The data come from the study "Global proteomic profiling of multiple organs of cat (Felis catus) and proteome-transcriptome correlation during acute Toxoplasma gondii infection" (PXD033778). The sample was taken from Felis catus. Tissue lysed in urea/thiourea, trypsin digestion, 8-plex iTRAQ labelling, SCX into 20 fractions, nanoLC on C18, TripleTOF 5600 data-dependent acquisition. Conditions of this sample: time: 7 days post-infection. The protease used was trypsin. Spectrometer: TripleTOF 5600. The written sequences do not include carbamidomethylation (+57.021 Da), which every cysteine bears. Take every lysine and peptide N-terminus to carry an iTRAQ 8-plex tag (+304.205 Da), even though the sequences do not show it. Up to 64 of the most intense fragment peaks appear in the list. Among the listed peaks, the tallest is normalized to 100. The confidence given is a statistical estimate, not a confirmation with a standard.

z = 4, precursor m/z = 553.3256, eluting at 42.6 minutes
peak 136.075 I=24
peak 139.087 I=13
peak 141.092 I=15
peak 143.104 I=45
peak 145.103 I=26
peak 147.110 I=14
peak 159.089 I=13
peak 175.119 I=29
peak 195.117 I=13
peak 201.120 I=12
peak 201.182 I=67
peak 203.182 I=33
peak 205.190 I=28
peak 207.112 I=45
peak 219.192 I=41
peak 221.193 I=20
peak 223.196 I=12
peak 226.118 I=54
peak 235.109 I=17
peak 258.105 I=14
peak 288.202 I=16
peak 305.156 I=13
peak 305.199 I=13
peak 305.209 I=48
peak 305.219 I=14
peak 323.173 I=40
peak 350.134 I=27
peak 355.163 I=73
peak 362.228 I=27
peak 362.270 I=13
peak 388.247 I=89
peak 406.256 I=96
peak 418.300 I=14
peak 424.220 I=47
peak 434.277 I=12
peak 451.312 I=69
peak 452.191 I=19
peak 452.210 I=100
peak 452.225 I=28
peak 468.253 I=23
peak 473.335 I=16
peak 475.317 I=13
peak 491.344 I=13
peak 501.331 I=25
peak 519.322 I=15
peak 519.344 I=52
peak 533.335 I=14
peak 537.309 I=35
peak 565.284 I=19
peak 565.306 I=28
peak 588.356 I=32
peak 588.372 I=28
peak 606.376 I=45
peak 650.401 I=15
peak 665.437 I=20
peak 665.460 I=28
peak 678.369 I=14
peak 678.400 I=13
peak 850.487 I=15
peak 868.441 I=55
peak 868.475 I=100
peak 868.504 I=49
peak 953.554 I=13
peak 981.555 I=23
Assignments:
323.173 → int(PPQ)
350.134 → int(SFD)
355.163 → int(PQE)
406.256 → b1
451.312 → y1
452.210 → int(PPQE)
491.344 → a2
501.331 → b2-H2O
519.344 → b2
588.372 → b3-H2O
606.376 → b3
665.460 → y3
868.475 → b5
953.554 → a6
981.555 → b6
Interpretation: TISFDIPPQEILTK
Confidence in the match: 99%
PTMs: only the fixed ones; Explained intensity: 37%; Bonds covered: 7 of 13; From protein: Band 7 domain-containing protein (STOM, A0ABI7WYG0); Neutral mass: 2209.273 Da; Stretches of unproven order: F4-D5, P7-I11, L12-T13